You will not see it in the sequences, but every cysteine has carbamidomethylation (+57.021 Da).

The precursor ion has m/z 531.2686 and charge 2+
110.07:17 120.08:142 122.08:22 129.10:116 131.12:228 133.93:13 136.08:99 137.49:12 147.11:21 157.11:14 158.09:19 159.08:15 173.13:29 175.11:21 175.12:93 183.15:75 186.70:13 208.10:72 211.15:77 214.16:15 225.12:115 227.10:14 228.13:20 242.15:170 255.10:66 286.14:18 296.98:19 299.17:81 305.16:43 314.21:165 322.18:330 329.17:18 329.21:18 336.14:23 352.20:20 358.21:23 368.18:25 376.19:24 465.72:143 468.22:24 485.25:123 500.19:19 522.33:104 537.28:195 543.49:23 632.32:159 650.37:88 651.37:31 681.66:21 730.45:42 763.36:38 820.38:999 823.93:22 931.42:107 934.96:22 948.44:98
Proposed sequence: LQGMFYFR
Conf.: secure, 99%
Formula: C51H72N12O11S | Error: +5.9 ppm | Intensity explained: 52% | Taxon: Homo sapiens | Precursor neutral mass: 1060.523 Da
Fragment matches: 175.12 y1, 485.25 y3, 632.32 y4, 763.36 y5, 820.38 y6, 948.44 y7, 242.15 b2, 299.17 b3, 157.11 y1-H2O, 158.09 y1-NH3, 305.16 y2-NH3, 468.22 y3-NH3, 931.42 y7-NH3, 225.12 b2-NH3, 214.16 a2, 336.14 int(GMF), 120.08 immonium F, 136.08 immonium Y

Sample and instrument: Source organism: Homo sapiens. Fragmentation | HCD.